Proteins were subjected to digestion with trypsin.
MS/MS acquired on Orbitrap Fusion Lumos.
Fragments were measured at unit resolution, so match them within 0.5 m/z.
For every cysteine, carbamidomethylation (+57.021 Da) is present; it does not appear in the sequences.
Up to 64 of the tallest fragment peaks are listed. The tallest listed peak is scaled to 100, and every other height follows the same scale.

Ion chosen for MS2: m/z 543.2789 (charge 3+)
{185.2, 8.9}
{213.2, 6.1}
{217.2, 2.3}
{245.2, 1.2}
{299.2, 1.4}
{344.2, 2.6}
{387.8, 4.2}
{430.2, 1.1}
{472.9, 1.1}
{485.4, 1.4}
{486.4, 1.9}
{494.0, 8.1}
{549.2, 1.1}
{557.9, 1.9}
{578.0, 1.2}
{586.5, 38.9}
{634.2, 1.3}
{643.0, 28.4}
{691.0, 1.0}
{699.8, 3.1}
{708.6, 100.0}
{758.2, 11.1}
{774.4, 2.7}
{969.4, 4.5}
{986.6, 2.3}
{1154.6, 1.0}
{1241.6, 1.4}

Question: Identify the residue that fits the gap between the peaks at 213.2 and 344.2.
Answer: The observed gap, 131.0, agrees with the residue mass of methionine (M), 131.0.

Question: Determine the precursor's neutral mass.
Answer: With 1.00728 as the proton mass, (m/z − 1.00728) × 3 = 1626.815 Da.

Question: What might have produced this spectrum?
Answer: LVMIGQPDQEGRER
Match confidence: 0.99

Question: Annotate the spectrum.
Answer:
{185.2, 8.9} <a2>
{213.2, 6.1} <b2>
{217.2, 2.3} <?>
{245.2, 1.2} <?>
{299.2, 1.4} <?>
{344.2, 2.6} <b3>
{387.8, 4.2} <y6++>
{430.2, 1.1} <?>
{472.9, 1.1} <?>
{485.4, 1.4} <?>
{486.4, 1.9} <?>
{494.0, 8.1} <y8++>
{549.2, 1.1} <?>
{557.9, 1.9} <?>
{578.0, 1.2} <?>
{586.5, 38.9} <y10++>
{634.2, 1.3} <?>
{643.0, 28.4} <y11++>
{691.0, 1.0} <?>
{699.8, 3.1} <?>
{708.6, 100.0} <y12++>
{758.2, 11.1} <y13++>
{774.4, 2.7} <y6>
{969.4, 4.5} <y8-NH3>
{986.6, 2.3} <y8>
{1154.6, 1.0} <?>
{1241.6, 1.4} <?>

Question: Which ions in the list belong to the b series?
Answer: b2 and b3.

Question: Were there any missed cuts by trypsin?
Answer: Yes, 1; the enzyme did not cut after R12.

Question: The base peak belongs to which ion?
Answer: The identity of the m/z 708.6 peak is y12++: the last 12 residues (MIGQPDQEGRER), charge 2+.

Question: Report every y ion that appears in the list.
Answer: y6, y8, y10, y11, y12 and y13.